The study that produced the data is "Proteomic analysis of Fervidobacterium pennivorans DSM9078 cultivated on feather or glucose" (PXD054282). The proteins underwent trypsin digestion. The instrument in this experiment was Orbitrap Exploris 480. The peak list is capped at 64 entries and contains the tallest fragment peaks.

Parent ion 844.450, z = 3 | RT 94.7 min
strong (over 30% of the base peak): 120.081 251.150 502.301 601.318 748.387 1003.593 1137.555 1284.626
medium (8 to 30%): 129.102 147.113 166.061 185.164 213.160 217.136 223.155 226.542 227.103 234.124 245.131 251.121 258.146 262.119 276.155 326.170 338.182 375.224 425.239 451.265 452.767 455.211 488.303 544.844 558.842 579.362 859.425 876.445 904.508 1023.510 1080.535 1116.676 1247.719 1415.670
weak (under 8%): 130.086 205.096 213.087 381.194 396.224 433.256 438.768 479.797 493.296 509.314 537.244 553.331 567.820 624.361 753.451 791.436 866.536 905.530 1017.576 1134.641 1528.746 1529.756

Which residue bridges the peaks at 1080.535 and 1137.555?
Peak-to-peak difference 57.020; matches glycine (G), residue mass 57.021.

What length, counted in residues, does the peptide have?
22 residues in total.

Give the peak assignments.
147.113 y1 +K | 276.155 y2 +E | 375.224 y3 +V | 601.318 y5 +PE | 748.387 y6 +F | 876.445 y7 +Q | 1023.510 y8 +F | 1080.535 y9 +G | 1137.555 y10 +G | 1284.626 y11 +F | 1415.670 y12 +M | 1528.746 y13 +I | 251.150 b2 +IH | 338.182 b3 +S | 451.265 b4 +L | 579.362 b5 +K | 791.436 b7 +PD | 396.224 b7^2 | 452.767 b8^2 +L | 1003.593 b9 +V | 502.301 b9^2 | 1116.676 b10 +I | 558.842 b10^2 | 1247.719 b11 +M | 624.361 b11^2 | 129.102 y1-H2O | 130.086 y1-NH3 | 258.146 y2-H2O | 859.425 y7-NH3 | 433.256 b4-H2O | 493.296 b9-H2O^2 | 223.155 a2 | 185.164 internal-LV-CO | 205.096 internal-FG | 213.087 internal-PD | 213.160 internal-LV | 217.136 internal-IM-CO | 227.103 internal-PE | 245.131 internal-IM | 262.119 internal-FGG | 326.170 internal-PDL | 425.239 internal-PDLV | 455.211 internal-PEVE | 120.081 imm. F | 1529.756 y13 isotope

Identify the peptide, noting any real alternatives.
IHSLKPDLVIMFGGFQFPEVEK (very strong, 99%)

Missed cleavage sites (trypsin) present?
No.

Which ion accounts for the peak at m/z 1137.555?
The m/z 1137.555 peak is y10, meaning the last 10 residues (GGFQFPEVEK), charge 1+.